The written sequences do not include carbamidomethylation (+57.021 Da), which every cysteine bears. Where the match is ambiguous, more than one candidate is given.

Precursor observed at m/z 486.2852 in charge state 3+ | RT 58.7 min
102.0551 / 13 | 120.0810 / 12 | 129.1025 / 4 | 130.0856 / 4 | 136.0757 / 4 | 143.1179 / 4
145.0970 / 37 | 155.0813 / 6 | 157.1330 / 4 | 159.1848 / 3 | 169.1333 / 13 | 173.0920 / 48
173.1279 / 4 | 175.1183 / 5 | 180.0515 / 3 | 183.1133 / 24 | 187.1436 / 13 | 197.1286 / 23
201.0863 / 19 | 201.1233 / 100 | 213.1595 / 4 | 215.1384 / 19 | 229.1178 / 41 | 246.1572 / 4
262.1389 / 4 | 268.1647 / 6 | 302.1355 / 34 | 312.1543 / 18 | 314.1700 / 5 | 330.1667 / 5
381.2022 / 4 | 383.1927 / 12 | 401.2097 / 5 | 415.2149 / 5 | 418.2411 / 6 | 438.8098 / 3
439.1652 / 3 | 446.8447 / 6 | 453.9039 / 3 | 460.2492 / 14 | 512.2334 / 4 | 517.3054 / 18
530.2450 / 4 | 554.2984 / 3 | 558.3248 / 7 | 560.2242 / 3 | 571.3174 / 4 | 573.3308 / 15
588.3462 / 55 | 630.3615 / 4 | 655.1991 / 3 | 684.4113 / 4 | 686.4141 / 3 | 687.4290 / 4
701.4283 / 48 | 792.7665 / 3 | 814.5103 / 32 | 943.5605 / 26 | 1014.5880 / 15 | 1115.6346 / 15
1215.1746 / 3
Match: LDITAEILAVRDK (secure)
PTMs: none
Formula: C64H113N17O21
Precursor mass error: +2.8 ppm
Intensity explained: 77%
Bonds covered: 10 of 12
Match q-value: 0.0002
Measured neutral mass: 1455.834 Da
Order not shown by the fragments: L1-D2, D12-K13
Explained peaks:
- a2, 201.12
- y5, 588.35
- int(TA), 173.09
- y6, 701.43
- b2, 229.12
- int(TA-CO), 145.10
- int(TAE), 302.14
- y7, 814.51
- y8, 943.56
- int(IT-H2O), 197.13
- int(IT), 215.14
- int(AE), 201.09
- int(DIT-H2O), 312.15
- y4, 517.31
- y9, 1014.59
- y10, 1115.63
- imm(E), 102.06
- int(IT-CO), 187.14
- y10++, 558.32
- y3, 418.24
- int(TA-H2O), 155.08
- int(ITAE), 415.21
- y3-NH3, 401.21
- int(DIT), 330.17
- int(AEI), 314.17
- y6-NH3, 684.41
- y1-H2O, 129.10
- y2, 262.14
- y1-NH3, 130.09
- y5-NH3, 571.32

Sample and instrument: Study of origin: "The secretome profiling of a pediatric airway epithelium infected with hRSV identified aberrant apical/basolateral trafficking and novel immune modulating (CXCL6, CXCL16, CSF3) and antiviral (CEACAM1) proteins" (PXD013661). Species of origin: Homo sapiens. Secretome of well-differentiated pediatric bronchial epithelial cultures was profiled after hRSV infection or mock infection. Apical and basolateral secretions were collected at 96 hours post-infection from cultures of three donors and compared by label-free proteomics. Sample conditions: material: well-differentiated pediatric bronchial epithelial cell culture secretome; time: 96 hours post-infection. Proteolytic enzyme: trypsin. Fragmentation was carried out by HCD, with Q Exactive as the instrument.